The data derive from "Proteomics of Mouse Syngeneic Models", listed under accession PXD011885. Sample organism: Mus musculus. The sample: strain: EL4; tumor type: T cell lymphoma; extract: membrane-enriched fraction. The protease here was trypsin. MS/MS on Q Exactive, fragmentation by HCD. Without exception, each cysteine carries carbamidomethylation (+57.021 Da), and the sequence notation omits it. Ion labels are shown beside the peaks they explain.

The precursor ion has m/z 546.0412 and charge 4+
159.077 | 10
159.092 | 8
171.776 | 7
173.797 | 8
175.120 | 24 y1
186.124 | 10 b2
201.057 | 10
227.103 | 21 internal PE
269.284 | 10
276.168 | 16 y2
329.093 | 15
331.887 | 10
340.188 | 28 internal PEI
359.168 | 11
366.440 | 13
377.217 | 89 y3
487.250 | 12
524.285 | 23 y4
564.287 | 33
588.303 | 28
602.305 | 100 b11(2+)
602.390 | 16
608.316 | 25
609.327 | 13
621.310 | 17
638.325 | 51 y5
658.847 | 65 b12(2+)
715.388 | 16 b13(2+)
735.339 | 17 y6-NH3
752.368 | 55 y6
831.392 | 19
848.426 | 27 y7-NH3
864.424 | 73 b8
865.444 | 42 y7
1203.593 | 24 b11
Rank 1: GKDPTEHVPEIILNNFTTR, 99%
PTMs: none | Molecular formula: C96H153N27O31 | Theoretical neutral mass: 2180.1226 Da | Matched intensity: 72% | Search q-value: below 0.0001 | Taxon: Mus musculus